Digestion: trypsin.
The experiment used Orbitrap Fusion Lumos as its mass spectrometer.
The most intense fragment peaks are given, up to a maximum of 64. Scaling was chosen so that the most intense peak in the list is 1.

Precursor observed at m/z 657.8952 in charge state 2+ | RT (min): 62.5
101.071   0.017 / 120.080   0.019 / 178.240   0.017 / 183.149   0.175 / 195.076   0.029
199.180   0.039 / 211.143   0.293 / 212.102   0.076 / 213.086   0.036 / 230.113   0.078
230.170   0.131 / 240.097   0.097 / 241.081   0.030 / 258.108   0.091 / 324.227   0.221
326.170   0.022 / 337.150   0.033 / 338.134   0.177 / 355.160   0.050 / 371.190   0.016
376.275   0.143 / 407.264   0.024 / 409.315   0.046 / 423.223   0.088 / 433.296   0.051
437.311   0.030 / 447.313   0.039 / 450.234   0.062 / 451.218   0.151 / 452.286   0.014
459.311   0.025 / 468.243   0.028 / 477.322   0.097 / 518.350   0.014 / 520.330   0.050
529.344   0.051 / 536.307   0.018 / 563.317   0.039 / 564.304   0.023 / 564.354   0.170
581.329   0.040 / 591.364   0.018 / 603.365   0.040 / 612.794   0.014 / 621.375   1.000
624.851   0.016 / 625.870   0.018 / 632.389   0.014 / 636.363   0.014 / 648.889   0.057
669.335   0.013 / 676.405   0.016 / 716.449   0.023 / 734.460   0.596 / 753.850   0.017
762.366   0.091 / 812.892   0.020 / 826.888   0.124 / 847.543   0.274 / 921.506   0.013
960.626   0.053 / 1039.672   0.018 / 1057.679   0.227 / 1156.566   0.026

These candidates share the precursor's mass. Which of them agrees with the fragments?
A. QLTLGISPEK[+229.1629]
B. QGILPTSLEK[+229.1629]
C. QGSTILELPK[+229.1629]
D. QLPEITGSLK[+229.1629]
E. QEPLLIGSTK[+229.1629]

E; QEPLLIGSTK[+229.1629]. Matched b and y ions per candidate: 1 for A, 1 for B, 1 for C, 5 for D and 13 for E.

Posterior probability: 99%
Annotation:
376.275 y(1)
477.322 y(2)
564.354 y(3)
621.375 y(4)
734.460 y(5)
847.543 y(6)
960.626 y(7)
1057.679 y(8)
529.344 y(8) 2+
258.108 b(2)
355.160 b(3)
468.243 b(4)
581.329 b(5)
459.311 y(2)-H2O
603.365 y(4)-H2O
716.449 y(5)-H2O
1039.672 y(8)-H2O
240.097 b(2)-H2O
241.081 b(2)-NH3
337.150 b(3)-H2O
338.134 b(3)-NH3
450.234 b(4)-H2O
451.218 b(4)-NH3
563.317 b(5)-H2O
564.304 b(5)-NH3
676.405 b(6)-H2O
921.506 b(9)-H2O
101.071 a(1)
230.113 a(2)
648.889 precursor-H2O 2+
183.149 internal PL-CO
211.143 internal PL
324.227 internal PLL
437.311 internal PLLI
230.170 whole tag